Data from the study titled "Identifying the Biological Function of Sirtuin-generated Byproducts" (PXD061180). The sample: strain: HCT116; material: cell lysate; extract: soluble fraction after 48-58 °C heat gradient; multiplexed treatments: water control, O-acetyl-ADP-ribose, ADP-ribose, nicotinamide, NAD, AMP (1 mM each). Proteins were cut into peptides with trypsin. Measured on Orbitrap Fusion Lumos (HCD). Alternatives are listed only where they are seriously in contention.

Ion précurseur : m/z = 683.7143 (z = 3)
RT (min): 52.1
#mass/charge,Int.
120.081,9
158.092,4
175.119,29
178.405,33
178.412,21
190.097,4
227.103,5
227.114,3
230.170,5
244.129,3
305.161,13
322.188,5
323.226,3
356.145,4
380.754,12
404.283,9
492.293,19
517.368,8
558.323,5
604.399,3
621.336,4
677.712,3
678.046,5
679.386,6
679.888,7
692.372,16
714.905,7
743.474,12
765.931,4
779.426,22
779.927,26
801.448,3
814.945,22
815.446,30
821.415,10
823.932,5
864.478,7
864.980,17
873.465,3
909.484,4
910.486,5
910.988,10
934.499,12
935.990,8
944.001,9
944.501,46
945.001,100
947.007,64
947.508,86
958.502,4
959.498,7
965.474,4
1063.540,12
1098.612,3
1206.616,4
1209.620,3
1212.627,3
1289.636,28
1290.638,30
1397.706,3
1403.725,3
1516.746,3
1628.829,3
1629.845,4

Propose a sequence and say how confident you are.
(tmtpro)-VLSRPEELEAEAVFR, near certain, 99%

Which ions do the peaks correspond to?
120.08	immonium F
158.09	y1-NH3
175.12	y1
305.16	y2-NH3
322.19	y2
356.15	internal PEE
380.75	b4++
404.28	b1
492.29	y4
517.37	b2
558.32	b7++
604.40	b3
621.34	y5
677.71	precursor-H2O+++
678.05	precursor-NH3+++
679.39	b9++
679.89	b9++ M+1
692.37	y6
714.91	b10++
743.47	b4-NH3
779.43	b11++
779.93	b11++ M+1
814.95	b12++
815.45	b12++ M+1
821.42	y7
864.48	b13++
934.50	y8
1063.54	y9
1098.61	b7-NH3
1289.64	y11
1290.64	y11 M+1
1628.83	y14-NH3
1629.85	y14-NH3 M+1

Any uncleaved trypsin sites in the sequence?
No.

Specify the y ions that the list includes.
y1, y2, y4, y5, y6, y7, y8, y9 and y11.

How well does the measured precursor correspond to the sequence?
The deviation from the calculated m/z of 683.7148 is -0.8 ppm.